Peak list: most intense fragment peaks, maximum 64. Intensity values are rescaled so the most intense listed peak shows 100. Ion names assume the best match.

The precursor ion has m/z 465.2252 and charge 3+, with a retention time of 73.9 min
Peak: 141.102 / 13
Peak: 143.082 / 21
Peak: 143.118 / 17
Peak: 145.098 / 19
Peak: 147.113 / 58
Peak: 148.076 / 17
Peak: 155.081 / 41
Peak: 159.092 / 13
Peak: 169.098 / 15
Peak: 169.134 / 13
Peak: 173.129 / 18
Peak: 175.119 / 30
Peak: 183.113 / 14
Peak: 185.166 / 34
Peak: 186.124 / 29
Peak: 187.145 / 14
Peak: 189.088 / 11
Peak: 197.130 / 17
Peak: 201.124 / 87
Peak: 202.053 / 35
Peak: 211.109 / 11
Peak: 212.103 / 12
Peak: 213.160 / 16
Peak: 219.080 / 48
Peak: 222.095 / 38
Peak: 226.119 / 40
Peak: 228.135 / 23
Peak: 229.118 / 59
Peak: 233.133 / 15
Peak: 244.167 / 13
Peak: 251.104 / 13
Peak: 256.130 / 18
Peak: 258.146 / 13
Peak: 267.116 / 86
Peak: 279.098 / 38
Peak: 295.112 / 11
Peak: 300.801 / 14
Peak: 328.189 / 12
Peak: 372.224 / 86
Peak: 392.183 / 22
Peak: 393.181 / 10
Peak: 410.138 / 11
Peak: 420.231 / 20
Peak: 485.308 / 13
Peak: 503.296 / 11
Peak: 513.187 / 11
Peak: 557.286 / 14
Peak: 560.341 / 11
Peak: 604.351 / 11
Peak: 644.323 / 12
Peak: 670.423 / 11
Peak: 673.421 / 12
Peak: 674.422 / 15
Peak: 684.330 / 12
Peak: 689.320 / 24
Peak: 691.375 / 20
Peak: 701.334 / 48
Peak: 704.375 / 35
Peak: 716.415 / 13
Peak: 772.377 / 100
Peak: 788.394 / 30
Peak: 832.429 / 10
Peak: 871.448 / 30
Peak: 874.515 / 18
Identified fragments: y1 +K = 147.113, y3 +C[+57.0215]L = 420.231, y4 +H = 557.286, y5 +S = 644.323, y6 +G = 701.334, y7 +A = 772.377, y8 +V = 871.448, b2 +MY = 295.112, b3 +D = 410.138, a2 = 267.116, int(VAG) = 228.135, int(DLV) = 328.189, int(YDL) = 392.183
Top hit: MYDLVAGSHC[+57.0215]LK
Estimated probability: 99%
PTMs: carbamidomethylation on C10; Molecular formula: C60H96N16O18S2; Precursor mass error: +0.6 ppm; Cleavages seen: 9 of 11; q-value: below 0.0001; Neutral mass: 1392.654 Da

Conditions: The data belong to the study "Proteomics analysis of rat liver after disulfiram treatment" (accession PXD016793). This sample is of Rattus norvegicus origin. Sample conditions: strain: Sprague-Dawley; material: liver; treatment: none (standard diet alone); dose: 0 mg/kg body weight; medium: standard diet; time: 12 weeks. Digestion: trypsin. Fragment spectra were generated by HCD and measured on Q Exactive.